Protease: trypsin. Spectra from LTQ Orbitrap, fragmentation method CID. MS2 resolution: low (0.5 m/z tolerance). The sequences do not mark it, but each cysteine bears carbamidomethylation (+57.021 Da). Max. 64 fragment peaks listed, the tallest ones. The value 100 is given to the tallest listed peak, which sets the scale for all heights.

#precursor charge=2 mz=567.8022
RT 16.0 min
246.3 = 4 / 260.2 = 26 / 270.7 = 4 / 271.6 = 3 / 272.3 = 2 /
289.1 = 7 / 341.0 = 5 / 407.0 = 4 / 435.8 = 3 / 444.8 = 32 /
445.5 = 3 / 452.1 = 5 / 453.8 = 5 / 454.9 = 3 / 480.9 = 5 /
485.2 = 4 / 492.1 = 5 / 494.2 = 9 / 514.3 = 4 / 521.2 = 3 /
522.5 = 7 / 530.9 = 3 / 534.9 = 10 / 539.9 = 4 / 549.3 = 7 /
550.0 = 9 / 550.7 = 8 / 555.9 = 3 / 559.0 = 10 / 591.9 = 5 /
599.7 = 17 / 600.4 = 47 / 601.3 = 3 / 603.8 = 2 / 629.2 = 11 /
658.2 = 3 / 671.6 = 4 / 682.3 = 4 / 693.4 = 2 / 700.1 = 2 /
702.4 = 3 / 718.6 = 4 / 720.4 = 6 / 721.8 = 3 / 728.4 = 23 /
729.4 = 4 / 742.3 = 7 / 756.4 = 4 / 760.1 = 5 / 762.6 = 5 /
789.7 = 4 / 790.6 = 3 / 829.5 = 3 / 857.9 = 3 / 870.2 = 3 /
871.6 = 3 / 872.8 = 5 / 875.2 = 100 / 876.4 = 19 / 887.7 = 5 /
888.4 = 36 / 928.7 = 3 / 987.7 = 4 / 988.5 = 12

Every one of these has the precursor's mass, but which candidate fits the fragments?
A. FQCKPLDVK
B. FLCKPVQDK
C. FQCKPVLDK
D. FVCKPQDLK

D, FVCKPQDLK.

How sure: 99%
Fragment ions:
260.2,y2
407.0,b3
444.8,y7²⁺
494.2,y8²⁺
559.0,prec-H2O²⁺
600.4,y5
601.3,y5 iso1
728.4,y6
729.4,y6 iso1
742.3,b6-H2O
875.2,b7
876.4,b7 iso1
888.4,y7
988.5,b8